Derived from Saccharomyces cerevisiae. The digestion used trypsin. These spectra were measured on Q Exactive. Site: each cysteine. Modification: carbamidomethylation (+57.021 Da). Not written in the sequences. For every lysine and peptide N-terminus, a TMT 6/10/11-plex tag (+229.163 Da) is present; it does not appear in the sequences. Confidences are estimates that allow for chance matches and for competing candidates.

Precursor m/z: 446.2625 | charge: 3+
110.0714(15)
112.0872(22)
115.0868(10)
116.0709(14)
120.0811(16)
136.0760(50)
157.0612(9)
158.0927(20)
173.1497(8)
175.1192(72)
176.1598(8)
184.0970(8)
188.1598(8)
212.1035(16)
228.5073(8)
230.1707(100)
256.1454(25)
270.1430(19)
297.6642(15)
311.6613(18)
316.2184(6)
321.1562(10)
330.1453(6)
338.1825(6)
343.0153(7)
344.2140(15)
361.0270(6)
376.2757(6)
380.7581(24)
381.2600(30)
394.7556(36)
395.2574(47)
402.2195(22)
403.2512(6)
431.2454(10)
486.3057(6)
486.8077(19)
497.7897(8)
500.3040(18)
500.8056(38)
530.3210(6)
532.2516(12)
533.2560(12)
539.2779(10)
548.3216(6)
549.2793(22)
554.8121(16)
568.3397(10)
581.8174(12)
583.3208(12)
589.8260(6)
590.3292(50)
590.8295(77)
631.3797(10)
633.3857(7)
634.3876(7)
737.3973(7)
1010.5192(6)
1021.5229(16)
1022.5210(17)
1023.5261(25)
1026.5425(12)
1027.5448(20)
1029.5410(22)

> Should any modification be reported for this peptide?
No modifications to list.

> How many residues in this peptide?
7 residues.

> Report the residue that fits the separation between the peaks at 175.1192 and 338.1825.
The difference is 163.0633, which corresponds to tyrosine (Y), residue mass 163.0633.

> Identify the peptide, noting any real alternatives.
NSKPNYR
Conf.: 0.95

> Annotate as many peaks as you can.
y1	175.1192
y2	338.1825
y4	549.2793
b1	344.2140
b2	431.2454
b3²⁺	394.7556
b5²⁺	500.3040
y1-NH3	158.0927
y2-NH3	321.1562
y4-NH3	532.2516
a1	316.2184
a2	403.2512
immonium R-NH3	112.0872
immonium Y	136.0760
whole tag	230.1707